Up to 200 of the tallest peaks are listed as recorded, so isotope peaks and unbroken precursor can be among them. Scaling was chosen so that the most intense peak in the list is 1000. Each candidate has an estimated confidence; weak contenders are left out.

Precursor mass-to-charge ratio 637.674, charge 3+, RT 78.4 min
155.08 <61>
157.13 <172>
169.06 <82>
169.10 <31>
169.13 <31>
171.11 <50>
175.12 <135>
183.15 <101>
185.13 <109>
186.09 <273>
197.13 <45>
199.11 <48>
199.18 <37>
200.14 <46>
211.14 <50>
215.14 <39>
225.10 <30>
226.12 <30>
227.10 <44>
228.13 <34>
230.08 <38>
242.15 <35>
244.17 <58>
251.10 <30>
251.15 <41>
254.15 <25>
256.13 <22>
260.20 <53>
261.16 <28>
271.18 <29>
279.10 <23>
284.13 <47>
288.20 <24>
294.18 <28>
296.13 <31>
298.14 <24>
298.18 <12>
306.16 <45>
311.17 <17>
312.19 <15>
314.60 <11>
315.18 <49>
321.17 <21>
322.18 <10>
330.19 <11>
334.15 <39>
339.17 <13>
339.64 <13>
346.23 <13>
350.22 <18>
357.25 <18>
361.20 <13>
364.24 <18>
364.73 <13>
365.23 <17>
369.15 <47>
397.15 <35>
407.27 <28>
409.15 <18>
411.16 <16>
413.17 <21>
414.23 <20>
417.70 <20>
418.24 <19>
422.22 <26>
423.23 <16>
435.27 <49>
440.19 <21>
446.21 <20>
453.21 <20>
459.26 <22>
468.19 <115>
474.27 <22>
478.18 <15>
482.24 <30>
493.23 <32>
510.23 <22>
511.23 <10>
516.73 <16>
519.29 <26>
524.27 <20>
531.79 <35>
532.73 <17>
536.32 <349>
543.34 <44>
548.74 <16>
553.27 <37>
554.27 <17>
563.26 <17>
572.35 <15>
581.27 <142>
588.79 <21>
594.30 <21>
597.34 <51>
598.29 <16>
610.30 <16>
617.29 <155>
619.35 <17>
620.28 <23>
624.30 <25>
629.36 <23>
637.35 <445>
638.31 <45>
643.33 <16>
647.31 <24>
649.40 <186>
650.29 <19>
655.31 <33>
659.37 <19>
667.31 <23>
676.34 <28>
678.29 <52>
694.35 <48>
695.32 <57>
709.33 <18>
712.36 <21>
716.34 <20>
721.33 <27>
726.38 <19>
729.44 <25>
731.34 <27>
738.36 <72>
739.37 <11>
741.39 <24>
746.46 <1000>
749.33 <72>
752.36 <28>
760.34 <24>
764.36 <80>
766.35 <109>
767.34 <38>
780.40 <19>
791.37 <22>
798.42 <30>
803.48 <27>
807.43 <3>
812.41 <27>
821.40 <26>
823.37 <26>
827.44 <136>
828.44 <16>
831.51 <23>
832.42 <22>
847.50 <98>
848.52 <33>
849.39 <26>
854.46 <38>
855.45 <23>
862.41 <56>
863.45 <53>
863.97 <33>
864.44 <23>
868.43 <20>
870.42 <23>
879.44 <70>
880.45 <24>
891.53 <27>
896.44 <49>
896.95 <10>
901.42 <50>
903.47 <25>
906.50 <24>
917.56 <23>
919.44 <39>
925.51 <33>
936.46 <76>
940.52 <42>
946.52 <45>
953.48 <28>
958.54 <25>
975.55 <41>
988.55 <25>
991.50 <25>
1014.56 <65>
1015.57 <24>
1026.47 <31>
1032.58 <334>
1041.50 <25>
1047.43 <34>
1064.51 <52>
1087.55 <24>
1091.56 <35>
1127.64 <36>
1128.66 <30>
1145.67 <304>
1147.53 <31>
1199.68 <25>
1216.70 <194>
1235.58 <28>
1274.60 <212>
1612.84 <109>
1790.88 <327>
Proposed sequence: ANLGDSHALGQTPITFIR
Probability: 0.99
Protein: alanine transaminase (g.17834, A0A1B6GW47)
Position in protein: 116-133
Residues whose order the peaks leave open: A1-N2, G4-H7
Marked peaks: 746.46: y6+ | 536.32: y4+ | 1032.58: y9+ | 1145.67: y10+ | 186.09: b2+ | 1216.70: y11+ | 649.40: y5+ | 157.13: int. AL-CO | 175.12: y1+ | 185.13: int. AL | 766.35: b8+ | 1612.84: y15+ | 183.15: int. PI-CO | 847.50: y7+ | 169.06: b2-NH3+ | 936.46: b10+ | 749.33: b8-NH3+ | 879.44: b9+ | 1014.56: y9-H2O+ | 695.32: b7+ | 862.41: b9-NH3+ | 678.29: b7-NH3+ | 1064.51: b11+ | 211.14: int. PI | 171.11: int. LG | 435.27: y3+ | 199.11: int. TP | 200.14: int. NL-CO | 197.13: int. IT-H2O | 975.55: y8+ | 215.14: int. IT | 854.46: y16-H2O++ | 242.15: int. ALG | 397.15: int. GDSH | 228.13: int. NL | 296.13: int. SHA | 225.10: int. SH | 798.42: y15-NH3++ | 271.18: a3+ | 261.16: int. FI | 294.18: int. TPI-H2O | 812.41: b16++ | 519.29: y4-NH3+ | 729.44: y6-NH3+ | 958.54: y8-NH3+ | 1199.68: y11-NH3+ | 1015.57: y9-H2O+ 13C | 288.20: y2+ | 667.31: a7+ | 459.26: int. PITF | 453.21: b5-H2O+ | 418.24: y3-NH3+ | 411.16: int. DSHA | 312.19: int. TPI | 572.35: int. PITFI | 364.73: y6-H2O++ | 339.17: b4-NH3+ | 339.64: b7-NH3++

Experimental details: Sample details: organism: Cuerna striata; material: spermatostyles (pooled from several males); extract: SDS-PAGE gel slice, in-gel tryptic digest; fraction: gel slice 3. The peptides result from digestion with trypsin. Instrument | Orbitrap Fusion Lumos.